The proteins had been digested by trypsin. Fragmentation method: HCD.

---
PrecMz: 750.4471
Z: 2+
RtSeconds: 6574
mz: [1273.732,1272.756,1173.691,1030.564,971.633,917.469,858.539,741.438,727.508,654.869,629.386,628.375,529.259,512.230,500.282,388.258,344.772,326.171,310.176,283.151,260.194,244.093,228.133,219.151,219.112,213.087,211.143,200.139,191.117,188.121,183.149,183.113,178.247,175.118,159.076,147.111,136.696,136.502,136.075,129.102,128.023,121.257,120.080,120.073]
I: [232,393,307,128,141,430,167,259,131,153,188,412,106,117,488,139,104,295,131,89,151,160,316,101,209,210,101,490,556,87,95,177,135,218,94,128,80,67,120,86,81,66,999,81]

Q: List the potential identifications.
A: QVVSDLMLLLQLK [0.99]

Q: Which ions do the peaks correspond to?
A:
ion	m/z
y1	147.111
y2	260.194
y3	388.258
y6	727.508
y7	858.539
y8	971.633
y10	1173.691
y11	1272.756
b2	228.133
b5	529.259
y1-H2O	129.102
y11-NH3²⁺	628.375
b3-NH3	310.176
b5-NH3	512.230
a2	200.139
precursor-H2O²⁺	741.438

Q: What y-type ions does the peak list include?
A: y1, y2, y3, y6, y7, y8, y10 and y11.

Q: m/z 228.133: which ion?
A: For m/z 228.133, the assignment is b2: the first 2 residues (QV), charge 1+.

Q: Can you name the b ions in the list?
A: b2 and b5.